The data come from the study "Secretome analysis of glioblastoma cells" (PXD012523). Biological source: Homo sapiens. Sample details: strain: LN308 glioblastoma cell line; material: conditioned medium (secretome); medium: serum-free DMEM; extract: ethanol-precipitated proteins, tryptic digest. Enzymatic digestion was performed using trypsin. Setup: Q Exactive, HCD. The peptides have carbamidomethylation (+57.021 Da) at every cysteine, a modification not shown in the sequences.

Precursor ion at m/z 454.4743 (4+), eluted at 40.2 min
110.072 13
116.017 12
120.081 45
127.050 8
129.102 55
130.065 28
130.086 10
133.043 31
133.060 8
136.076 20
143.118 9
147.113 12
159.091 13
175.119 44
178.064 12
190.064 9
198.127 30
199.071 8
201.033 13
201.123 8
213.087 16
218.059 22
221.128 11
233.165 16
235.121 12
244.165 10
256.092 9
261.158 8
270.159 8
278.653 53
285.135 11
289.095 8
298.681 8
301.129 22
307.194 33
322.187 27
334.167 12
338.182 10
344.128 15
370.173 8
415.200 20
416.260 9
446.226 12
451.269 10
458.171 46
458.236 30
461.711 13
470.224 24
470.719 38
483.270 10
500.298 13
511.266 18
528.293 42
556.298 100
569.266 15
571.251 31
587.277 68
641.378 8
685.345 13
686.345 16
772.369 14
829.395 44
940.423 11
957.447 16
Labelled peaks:
m/z 175.119: y1 +R
m/z 322.187: y2 +F
m/z 556.298: y4 +PH
m/z 278.653: y4(2+)
m/z 685.345: y5 +E
m/z 772.369: y6 +S
m/z 829.395: y7 +G
m/z 415.200: y7(2+)
m/z 957.447: y8 +Q
m/z 528.293: b4
m/z 641.378: b5 +I
m/z 334.167: y5-18(2+)
m/z 940.423: y8-17
m/z 470.224: y8-18(2+)
m/z 470.719: y8-17(2+)
m/z 511.266: b4-17
m/z 500.298: a4
m/z 190.064: int. GC-28
m/z 218.059: int. GC
m/z 235.121: int. PH
m/z 285.135: int. HF
m/z 289.095: int. CQ
m/z 301.129: int. NW
m/z 110.072: imm H
m/z 120.081: imm F
m/z 133.043: imm C(cam)
m/z 159.091: imm W
Shortlist:
#1 KVNWIGCQGSEPHFR | very high
Mods: only the fixed ones | Elemental formula: C80H119N25O22S | Precursor error: -0.1 ppm | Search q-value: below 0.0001 | Protein match: Sulfhydryl oxidase 1 (QSOX1, O00391) | Protein positions: 387-401 | Species: Homo sapiens | Neutral mass: 1813.868 Da